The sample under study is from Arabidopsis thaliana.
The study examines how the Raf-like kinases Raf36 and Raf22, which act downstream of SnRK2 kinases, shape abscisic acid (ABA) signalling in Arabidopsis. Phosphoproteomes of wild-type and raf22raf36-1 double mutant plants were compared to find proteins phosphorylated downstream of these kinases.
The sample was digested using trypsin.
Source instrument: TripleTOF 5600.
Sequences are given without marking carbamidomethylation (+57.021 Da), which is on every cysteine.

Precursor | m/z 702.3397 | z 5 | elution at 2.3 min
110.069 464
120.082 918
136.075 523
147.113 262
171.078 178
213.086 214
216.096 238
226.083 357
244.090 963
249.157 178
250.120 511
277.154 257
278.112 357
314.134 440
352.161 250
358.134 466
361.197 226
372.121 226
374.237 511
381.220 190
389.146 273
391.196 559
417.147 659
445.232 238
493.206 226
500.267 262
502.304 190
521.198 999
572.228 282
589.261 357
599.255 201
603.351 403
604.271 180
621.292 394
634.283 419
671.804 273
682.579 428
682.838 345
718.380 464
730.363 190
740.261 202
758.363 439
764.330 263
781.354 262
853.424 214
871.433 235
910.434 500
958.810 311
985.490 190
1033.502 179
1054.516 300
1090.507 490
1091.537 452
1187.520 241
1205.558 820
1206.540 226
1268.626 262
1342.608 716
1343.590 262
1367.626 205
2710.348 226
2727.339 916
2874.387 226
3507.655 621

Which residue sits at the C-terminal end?
The residue is lysine (K).

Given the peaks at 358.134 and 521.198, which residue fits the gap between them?
The gap is 163.064, which matches tyrosine (Y), residue mass 163.063.

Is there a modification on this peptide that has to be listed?
Nope.

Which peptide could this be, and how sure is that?
#1 NENYLFPDTIGHHIQSVTVHDGEWDTQGGIK	99%

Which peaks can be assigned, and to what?
H immonium (110.069), F immonium (120.082), Y immonium (136.075), y1 (147.113), internal PD (213.086), a2 (216.096), b2-H2O (226.083), b2 (244.090), internal NY-CO (250.120), internal YL (277.154), internal NY (278.112), internal PDT (314.134), internal VHD (352.161), b3 (358.134), y4 (374.237), internal NYL (391.196), internal IGHH (445.232), a4 (493.206), y5 (502.304), b4 (521.198), y6 (603.351), b5 (634.283), y12++ (671.804), y7 (718.380), b6-NH3 (764.330), b6 (781.354), y26+++ (958.810), y18++ (985.490), y9 (1033.502), y10 (1090.507), y11-H2O (1187.520), y11 (1205.558), y12 (1342.608), y25 (2727.339), y26 (2874.387), prec (3507.655)